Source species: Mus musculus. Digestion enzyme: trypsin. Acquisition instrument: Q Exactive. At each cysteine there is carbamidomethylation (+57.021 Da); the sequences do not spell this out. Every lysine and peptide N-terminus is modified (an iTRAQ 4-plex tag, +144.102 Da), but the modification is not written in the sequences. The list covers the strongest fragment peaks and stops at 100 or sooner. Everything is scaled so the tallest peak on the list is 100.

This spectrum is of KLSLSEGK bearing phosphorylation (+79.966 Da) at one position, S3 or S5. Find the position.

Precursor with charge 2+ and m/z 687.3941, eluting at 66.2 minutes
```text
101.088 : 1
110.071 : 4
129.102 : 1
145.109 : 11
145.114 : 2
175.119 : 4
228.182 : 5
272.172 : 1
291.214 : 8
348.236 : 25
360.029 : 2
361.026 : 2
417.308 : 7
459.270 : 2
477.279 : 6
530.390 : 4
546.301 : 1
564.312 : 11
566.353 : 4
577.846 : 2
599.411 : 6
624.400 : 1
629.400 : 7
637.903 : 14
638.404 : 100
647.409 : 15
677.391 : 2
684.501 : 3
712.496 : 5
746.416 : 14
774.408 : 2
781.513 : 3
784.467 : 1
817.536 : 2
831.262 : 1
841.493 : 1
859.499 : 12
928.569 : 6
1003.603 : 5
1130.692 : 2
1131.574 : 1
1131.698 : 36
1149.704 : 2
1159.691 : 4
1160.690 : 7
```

So it is S3: KLS(+79.97)LSEGK. The evidence from y(4) at 564.312 and y(5) at 677.391 fits S3 and not S5.

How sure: 99%
Explained peaks: 638.404 -> prec-H3PO4(2+) | 348.236 -> y(2) | 746.416 -> y(6)-H3PO4 | 859.499 -> y(7)-H3PO4 | 145.109 -> tag ion | 564.312 -> y(4) | 291.214 -> y(1) | 417.308 -> b(1) | 599.411 -> b(3)-H3PO4 | 477.279 -> y(3) | 928.569 -> b(6)-H3PO4 | 712.496 -> b(4)-H3PO4 | 530.390 -> b(2) | 677.391 -> y(5) | 459.270 -> y(3)-H2O | 546.301 -> y(4)-H2O